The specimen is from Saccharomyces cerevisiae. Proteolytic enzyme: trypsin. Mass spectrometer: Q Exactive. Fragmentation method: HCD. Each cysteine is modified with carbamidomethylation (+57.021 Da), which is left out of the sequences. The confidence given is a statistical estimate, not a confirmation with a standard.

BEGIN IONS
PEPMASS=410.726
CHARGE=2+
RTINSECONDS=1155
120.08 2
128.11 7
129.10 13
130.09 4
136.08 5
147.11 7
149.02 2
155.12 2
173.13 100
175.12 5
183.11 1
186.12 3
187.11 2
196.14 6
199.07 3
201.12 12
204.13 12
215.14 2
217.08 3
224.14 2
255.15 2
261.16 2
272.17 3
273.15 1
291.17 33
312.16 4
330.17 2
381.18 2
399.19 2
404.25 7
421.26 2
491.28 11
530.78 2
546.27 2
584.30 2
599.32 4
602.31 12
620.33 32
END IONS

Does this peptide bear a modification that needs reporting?
No, none to report.

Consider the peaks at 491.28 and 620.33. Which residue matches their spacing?
A residue mass of 129.04, that of glutamate (E), matches the observed gap of 129.05.

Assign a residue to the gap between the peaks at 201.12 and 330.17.
Gap 129.05: glutamate (E), residue mass 129.04.

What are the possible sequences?
1. SIESISGK: 0.99

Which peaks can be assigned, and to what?
y1 = 147.11; y2 = 204.13; y3 = 291.17; y4 = 404.25; y5 = 491.28; y6 = 620.33; b2 = 201.12; b3 = 330.17; y1-H2O = 129.10; y1-NH3 = 130.09; y2-H2O = 186.12; y2-NH3 = 187.11; y3-H2O = 273.15; y6-H2O = 602.31; b2-H2O = 183.11; b3-H2O = 312.16; b4-H2O = 399.19; a2 = 173.13; ES-H2O internal = 199.07; ES internal = 217.08

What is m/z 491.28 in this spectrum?
mz=491.28; ion=y5; description=the last 5 residues (SISGK), charge 1+

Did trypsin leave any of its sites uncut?
No, none.

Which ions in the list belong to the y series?
y1, y2, y3, y4, y5 and y6.

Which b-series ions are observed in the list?
b2 and b3.